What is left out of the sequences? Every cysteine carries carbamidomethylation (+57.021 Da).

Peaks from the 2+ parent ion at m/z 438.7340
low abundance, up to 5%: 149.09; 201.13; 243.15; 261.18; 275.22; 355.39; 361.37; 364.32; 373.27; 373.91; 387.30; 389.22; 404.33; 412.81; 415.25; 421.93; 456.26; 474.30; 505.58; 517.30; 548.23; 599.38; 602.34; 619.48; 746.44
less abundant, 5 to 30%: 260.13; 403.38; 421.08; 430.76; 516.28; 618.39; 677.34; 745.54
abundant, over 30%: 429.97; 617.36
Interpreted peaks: 243.15 = b2-17 | 260.13 = b2 | 361.37 = b3 | 364.32 = y8-18(2+) | 373.27 = y8(2+) | 403.38 = y5 | 404.33 = y5 isotope | 429.97 = p-18(2+) | 516.28 = y6 | 517.30 = y6 isotope | 599.38 = y7-18 | 602.34 = b6 | 617.36 = y7 | 618.39 = y7 isotope | 745.54 = y8 | 746.44 = y8 isotope
Possible sequences:
  MQTLGAAGK	secure, 99%
PTMs: none; Elemental formula: C36H65N11O12S; Calculated monoisotopic mass: 875.4535 Da; Error: -0.0 ppm; Precursor neutral mass: 875.453 Da

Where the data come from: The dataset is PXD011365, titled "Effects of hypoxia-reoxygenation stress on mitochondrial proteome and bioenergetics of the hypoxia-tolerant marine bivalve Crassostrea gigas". In terms of species, the sample is from Magallana gigas. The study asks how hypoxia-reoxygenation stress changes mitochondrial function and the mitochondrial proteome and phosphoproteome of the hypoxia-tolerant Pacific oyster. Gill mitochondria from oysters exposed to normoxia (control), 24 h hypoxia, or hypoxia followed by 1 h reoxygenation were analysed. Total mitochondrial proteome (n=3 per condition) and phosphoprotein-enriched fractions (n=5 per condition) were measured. Sample details: material: gill mitochondria; extract: phosphoprotein-enriched mitochondrial proteins. Digestion enzyme: trypsin. Low-resolution MS/MS; allow 0.5 m/z on fragment masses.